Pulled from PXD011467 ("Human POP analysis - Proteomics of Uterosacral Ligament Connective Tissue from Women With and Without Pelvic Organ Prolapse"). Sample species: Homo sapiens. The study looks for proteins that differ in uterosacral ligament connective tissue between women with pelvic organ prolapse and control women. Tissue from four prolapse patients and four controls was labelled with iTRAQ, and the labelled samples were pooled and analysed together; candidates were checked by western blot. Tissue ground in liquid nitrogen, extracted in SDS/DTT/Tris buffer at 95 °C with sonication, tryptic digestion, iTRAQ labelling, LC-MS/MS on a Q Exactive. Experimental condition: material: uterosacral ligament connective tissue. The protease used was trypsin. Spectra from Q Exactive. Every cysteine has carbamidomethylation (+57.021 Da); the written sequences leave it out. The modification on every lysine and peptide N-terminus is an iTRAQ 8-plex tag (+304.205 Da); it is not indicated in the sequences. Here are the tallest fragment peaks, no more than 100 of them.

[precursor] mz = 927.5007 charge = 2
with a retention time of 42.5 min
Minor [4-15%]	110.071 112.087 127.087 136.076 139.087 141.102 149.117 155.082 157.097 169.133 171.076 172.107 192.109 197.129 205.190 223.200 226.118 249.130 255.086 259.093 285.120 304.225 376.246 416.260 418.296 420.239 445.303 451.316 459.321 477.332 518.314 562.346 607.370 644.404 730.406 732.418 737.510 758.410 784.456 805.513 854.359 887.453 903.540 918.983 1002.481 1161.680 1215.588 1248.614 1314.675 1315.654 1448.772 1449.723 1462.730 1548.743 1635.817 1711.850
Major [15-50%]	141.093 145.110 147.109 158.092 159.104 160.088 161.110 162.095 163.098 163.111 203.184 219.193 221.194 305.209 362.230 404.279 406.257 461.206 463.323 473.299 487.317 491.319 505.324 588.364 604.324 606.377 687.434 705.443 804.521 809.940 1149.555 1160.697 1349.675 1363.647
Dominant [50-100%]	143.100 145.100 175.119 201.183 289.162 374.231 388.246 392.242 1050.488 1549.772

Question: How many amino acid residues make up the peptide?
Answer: Number of residues: 15.

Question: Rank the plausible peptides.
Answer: TVTVVPVYTEGDGGR
Certainty: 99%
Close rivals: -

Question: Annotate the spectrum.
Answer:
y1	175.119
y3	289.162
y5	461.206
y8	854.359
y10	1050.488
y11	1149.555
y12	1248.614
y13	1349.675
b1	406.257
b2	505.324
b3	606.377
b4	705.443
b5	804.521
y1-NH3	158.092
b2-H2O	487.317
b3-H2O	588.364
b4-H2O	687.434
a2	477.332
precursor-NH3++	918.983
imm(R-NH3)	112.087
imm(Y)	136.076

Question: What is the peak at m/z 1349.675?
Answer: Peak at m/z 1349.675, assigned y13: the last 13 residues (TVVPVYTEGDGGR), charge 1+.

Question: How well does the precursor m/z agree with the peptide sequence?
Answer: Theoretical m/z 927.4991; mass error +1.7 ppm.

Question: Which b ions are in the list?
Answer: b1, b2, b3, b4 and b5.

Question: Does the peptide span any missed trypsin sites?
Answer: No.